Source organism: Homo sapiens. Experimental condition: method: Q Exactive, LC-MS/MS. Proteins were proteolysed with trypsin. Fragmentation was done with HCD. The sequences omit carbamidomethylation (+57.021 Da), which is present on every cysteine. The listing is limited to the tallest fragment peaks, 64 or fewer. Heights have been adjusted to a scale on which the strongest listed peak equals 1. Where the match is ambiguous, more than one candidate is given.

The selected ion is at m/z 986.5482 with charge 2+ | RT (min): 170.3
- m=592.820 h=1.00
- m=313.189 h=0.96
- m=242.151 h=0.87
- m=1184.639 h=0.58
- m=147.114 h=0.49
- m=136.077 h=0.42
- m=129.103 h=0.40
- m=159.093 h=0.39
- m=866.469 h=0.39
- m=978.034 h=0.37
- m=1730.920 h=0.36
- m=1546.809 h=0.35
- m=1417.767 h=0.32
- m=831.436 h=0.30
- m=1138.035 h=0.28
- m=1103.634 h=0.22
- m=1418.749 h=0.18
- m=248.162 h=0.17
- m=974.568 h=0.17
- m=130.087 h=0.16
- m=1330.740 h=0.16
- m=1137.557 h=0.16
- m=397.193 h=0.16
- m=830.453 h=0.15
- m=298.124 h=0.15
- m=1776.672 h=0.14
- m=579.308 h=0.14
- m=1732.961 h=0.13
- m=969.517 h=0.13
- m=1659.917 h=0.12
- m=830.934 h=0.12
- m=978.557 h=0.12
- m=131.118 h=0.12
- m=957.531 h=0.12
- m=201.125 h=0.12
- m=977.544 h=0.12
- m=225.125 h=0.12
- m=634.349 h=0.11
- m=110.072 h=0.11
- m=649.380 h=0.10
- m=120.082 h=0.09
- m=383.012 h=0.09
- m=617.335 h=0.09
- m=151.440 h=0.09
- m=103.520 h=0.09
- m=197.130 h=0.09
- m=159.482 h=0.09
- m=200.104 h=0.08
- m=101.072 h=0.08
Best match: IQALESNLENLLTRETK (prob. 0.99)
Formula: C84H146N24O30
Monoisotopic mass: 1971.0637 Da
Mass error: +9.2 ppm
Source protein: TBC1 domain family member 4 (TBC1D4, O60343)
Residues: 1227-1243
Organism: Homo sapiens
Observed mass: 1971.082 Da
Residues whose order the peaks leave open: I1-Q2, N7-E9, N10-L12, T13-E15
Assigned peaks: Imm-Q (101.072), y1-H2O (129.103), y1-NH3 (130.087), y1 (147.114), int. QA (200.104), b2-NH3 (225.125), b2 (242.151), y2 (248.162), b3 (313.189), y5-NH3 (617.335), y5 (634.349), y14^2+ (830.453), y8-NH3 (957.531), y8 (974.568), parent-H2O^2+ (977.544), parent-NH3^2+ (978.034), y11 (1330.740), y12 (1417.767), y13 (1546.809), y14 (1659.917), y15 (1730.920)